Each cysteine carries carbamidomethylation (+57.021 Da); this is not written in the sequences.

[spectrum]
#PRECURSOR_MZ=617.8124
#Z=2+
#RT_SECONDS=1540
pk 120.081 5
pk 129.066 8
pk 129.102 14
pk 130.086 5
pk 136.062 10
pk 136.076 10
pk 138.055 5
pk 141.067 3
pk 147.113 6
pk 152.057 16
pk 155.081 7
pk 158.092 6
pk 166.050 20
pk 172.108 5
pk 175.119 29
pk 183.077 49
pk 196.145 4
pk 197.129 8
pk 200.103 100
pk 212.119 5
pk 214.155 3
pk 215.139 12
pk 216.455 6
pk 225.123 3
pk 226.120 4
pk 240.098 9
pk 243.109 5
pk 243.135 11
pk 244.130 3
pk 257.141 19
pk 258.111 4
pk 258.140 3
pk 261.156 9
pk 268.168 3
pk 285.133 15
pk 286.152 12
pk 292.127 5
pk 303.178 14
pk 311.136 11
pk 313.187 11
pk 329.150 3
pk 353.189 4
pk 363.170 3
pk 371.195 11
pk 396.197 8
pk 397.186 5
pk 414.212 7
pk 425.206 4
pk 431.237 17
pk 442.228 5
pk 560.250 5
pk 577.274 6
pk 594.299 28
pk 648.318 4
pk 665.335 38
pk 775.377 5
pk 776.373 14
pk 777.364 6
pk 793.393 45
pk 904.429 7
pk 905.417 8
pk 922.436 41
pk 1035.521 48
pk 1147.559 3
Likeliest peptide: AQLEQAYQQR (99%)
Monoisotopic mass: 1233.6102 Da | Bonds covered: 8 of 9 | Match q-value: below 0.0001 | Protein: Periplasmic chaperone PpiD (ppiD, B4EU57) | Organism: Proteus mirabilis | Order taken from the database: A1-Q2
Ion assignments: 136.076 -> Y immonium; 158.092 -> y1-NH3; 172.108 -> a2; 175.119 -> y1; 183.077 -> b2-NH3; 200.103 -> b2; 215.139 -> internal LE-CO; 225.123 -> internal LE-H2O; 240.098 -> internal EQ-H2O; 243.135 -> internal LE; 258.111 -> internal EQ; 286.152 -> y2-NH3; 292.127 -> internal YQ; 303.178 -> y2; 313.187 -> b3; 371.195 -> internal QLE; 414.212 -> y3-NH3; 425.206 -> b4-NH3; 431.237 -> y3; 442.228 -> b4; 577.274 -> y4-NH3; 594.299 -> y4; 665.335 -> y5; 776.373 -> y6-NH3; 793.393 -> y6; 904.429 -> y7-H2O; 905.417 -> y7-NH3; 922.436 -> y7; 1035.521 -> y8

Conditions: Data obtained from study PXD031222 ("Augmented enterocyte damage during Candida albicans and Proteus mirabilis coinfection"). The study covers Candida albicans and Proteus mirabilis HI4320. Sample conditions: strain: HI4320; medium: KBM cell culture medium; treatment: none (unconditioned medium); time: 5 h. The protease here was trypsin. Tandem mass spectra were obtained on Q Exactive HF.